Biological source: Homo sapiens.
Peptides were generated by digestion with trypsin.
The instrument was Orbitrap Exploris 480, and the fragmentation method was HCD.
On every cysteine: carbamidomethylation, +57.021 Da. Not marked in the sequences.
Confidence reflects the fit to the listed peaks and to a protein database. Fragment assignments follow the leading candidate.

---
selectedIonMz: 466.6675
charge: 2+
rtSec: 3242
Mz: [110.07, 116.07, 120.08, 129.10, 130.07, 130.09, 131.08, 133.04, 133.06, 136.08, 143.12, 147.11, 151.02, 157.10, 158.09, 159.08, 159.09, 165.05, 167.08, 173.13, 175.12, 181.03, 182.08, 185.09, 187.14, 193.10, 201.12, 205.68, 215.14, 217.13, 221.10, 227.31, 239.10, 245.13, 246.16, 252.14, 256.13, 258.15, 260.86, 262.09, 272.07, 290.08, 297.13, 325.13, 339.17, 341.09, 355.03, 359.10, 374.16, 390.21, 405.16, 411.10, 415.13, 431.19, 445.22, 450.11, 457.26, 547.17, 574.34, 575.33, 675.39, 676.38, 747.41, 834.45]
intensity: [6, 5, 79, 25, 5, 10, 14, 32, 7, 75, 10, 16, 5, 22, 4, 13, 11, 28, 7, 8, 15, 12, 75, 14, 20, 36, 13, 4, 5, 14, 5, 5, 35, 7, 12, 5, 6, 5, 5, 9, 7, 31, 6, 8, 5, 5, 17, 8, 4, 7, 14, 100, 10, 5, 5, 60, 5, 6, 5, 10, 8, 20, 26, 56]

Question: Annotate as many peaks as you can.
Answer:
* 182.08 = y1
* 239.10 = y2
* 290.08 = b2
* 450.11 = b3
* 547.17 = b4
* 272.07 = b2-H2O
* 133.04 = a1
* 262.09 = a2
* 405.16 = internal CPF
* 120.08 = imm(F)
* 136.08 = imm(Y)

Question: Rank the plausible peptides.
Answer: CECPFGY, probability 0.95

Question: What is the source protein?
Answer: Fibrillin-1 (FBN1, P35555), residues 2151 to 2157; the same sequence is also encoded elsewhere (other genes: 1).